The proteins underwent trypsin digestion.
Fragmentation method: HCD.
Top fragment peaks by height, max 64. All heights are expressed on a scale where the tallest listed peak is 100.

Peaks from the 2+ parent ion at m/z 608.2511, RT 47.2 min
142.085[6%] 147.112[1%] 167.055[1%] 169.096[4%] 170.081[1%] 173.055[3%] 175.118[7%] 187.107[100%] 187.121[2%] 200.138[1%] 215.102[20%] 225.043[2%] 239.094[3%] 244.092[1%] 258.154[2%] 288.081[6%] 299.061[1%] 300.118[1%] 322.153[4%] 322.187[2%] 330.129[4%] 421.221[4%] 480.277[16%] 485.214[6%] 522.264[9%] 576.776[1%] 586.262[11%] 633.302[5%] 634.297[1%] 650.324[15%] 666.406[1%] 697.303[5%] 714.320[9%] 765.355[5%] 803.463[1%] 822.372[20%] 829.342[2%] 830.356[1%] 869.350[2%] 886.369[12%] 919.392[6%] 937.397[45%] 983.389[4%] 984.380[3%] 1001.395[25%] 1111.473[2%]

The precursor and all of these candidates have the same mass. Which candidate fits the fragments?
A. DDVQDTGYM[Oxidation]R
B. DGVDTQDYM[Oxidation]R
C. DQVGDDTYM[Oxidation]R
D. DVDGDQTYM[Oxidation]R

DVDGDQTYM[Oxidation]R, option D. Match counts for b and y ions: 5 for A, 5 for B, 5 for C and 10 for D.

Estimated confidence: near certain
Marked peaks:
187.107 a2
937.397 y8-64
1001.395 y8
215.102 b2
822.372 y7-64
650.324 y5-64
886.369 y7
586.262 y4
522.264 y4-64
714.320 y5
175.118 y1
485.214 y3
288.081 DGD internal
421.221 y3-64
322.153 y2
983.389 y8-18
330.129 b3
173.055 DG internal
258.154 y2-64
829.342 y6
869.350 y7-17
244.092 DQ internal